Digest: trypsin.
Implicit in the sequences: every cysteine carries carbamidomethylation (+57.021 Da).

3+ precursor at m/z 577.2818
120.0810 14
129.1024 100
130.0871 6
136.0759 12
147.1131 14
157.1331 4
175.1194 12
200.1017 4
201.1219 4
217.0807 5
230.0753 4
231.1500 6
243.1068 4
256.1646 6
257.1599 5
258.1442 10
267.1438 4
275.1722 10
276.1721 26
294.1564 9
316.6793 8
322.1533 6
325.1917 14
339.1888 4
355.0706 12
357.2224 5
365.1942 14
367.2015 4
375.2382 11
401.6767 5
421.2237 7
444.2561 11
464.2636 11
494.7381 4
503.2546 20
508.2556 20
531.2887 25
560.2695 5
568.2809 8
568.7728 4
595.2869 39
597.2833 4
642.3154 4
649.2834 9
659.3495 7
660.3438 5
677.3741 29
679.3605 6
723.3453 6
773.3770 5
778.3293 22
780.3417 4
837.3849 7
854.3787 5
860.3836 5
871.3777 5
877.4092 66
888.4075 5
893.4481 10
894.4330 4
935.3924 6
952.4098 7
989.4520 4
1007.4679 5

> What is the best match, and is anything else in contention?
GVHAVNVTDNQSSVM[Oxidation]R [very strong]

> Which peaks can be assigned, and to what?
- a2, 129.1024
- y1, 175.1194
- internal VT, 201.1219
- internal TD, 217.0807
- internal DN, 230.0753
- internal NQ, 243.1068
- b3, 294.1564
- y2, 322.1533
- b7++, 339.1888
- y3-CH4SO, 357.2224
- b4, 365.1942
- y3, 421.2237
- y4-CH4SO, 444.2561
- b5, 464.2636
- y4, 508.2556
- y5-CH4SO, 531.2887
- b11++, 568.2809
- y5, 595.2869
- y6-CH4SO, 659.3495
- b7-NH3, 660.3438
- b7, 677.3741
- y6, 723.3453
- y7, 837.3849
- b9, 893.4481
- y8-NH3, 935.3924
- y8, 952.4098